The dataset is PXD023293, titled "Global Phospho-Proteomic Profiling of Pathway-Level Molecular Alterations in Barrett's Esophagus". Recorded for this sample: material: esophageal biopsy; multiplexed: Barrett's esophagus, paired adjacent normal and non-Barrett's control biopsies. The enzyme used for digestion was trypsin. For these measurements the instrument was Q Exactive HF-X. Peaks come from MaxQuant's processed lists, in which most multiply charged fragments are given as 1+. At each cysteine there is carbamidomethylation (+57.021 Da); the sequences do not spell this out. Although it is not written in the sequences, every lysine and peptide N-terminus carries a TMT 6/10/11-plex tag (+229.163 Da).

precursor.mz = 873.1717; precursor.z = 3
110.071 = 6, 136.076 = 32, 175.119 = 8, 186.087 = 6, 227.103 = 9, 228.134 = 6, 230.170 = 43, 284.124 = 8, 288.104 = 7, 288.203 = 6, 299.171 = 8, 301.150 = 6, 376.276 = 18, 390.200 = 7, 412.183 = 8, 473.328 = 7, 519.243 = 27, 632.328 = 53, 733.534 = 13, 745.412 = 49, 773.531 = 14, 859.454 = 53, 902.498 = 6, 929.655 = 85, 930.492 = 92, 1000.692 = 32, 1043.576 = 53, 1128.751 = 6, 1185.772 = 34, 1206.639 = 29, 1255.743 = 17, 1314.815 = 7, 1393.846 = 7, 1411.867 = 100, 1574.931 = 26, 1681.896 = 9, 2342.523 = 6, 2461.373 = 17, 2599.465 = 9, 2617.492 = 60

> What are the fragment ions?
y(1)+ +K	376.276
y(2)+ +K	733.534
y(4)+ +PV	929.655
y(5)+ +A	1000.692
y(6)+ +Q	1128.751
y(7)+ +G	1185.772
y(8)+ +E	1314.815
y(9)+ +P	1411.867
y(10)+ +Y	1574.931
b(1)+ +C	390.200
b(2)+ +E	519.243
b(3)+ +L	632.328
b(4)+ +I	745.412
b(5)+ +N	859.454
b(6)+ +A	930.492
b(7)+ +L	1043.576
b(8)+ +Y	1206.639
y(9)-H2O+	1393.846
a(6)+	902.498
p+	2617.492
int NA	186.087
int PE	227.103
int IN	228.134
int PEG	284.124
int INA	299.171
int PEGQ	412.183
imm. Y	136.076
tag ion	230.170

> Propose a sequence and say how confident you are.
1. CELINALYPEGQAPVKK (prob. 0.99)